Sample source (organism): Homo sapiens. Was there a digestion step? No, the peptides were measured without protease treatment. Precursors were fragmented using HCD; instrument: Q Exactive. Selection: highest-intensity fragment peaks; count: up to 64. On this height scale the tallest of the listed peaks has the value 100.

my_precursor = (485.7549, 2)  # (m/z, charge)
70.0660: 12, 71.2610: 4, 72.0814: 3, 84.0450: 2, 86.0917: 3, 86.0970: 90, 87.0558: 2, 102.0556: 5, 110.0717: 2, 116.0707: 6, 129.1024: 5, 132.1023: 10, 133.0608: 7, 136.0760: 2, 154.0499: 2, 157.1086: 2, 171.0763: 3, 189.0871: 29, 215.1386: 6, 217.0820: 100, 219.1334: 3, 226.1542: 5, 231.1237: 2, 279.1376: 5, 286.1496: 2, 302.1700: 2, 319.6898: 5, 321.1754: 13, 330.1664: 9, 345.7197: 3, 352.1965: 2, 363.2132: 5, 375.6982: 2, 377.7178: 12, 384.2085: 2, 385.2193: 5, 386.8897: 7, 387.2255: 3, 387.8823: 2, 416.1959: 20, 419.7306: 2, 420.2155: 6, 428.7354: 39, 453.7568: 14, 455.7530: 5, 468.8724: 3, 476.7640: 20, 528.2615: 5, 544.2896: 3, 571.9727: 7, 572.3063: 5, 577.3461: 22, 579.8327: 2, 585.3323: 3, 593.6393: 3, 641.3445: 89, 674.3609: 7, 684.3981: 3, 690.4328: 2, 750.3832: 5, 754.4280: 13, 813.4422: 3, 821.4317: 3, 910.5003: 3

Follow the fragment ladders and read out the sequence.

A neutral mass of 969.495 Da follows from the precursor at m/z 485.7549 with charge 2+.

y ladder from the C-terminus, baseline water + proton = 19.018:
y1 132.1023: +113.0845 = L/I
y2 279.1376: +147.0353 = M(+15.99)
y3 416.1959: +137.0583 = H
y4 544.2896: +128.0937 = K
y5 641.3445: +97.0549 = P
y6 754.4280: +113.0835 = L/I
Subtract the last y ion from the whole peptide (MH+): 216.07 = tentatively C + L/I, or D + T, or E + S, order unknown

b series | from N-terminus | start H+ (1.007):
b2 217.0820: +216.0747 = tentatively C + L/I, or D + T, or E + S, order unknown
b3 330.1664: +113.0844 = L/I

Together the steps give {216.0747}LPKHM[+15.9949]L, with each open stretch written as its mass. L stands for leucine or isoleucine, which have the same mass.

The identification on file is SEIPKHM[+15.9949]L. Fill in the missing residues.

SE weighs 216.075, for the gap of 216.0747.
The peptide's calculated mass is 969.495 Da.

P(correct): 0.99
Assignments: b2 at 217.0820 | imm. L/I at 86.0970 | y5 at 641.3445 | a2 at 189.0871 | y5-CH4SO at 577.3461 | y3 at 416.1959 | parent-CH4SO²⁺ at 453.7568 | y6 at 754.4280 | y5²⁺ at 321.1754 | imm. P at 70.0660 | y6²⁺ at 377.7178 | y1 at 132.1023 | b3 at 330.1664 | b6-H2O at 674.3609 | y2-CH4SO at 215.1386 | y2 at 279.1376 | PKH internal at 363.2132 | PK internal at 226.1542 | imm. E at 102.0556 | y4 at 544.2896 | y6-CH4SO²⁺ at 345.7197 | y3-CH4SO at 352.1965 | imm. H at 110.0717 | imm. E-H2O at 84.0450 | y6-CH4SO at 690.4328 | a3 at 302.1700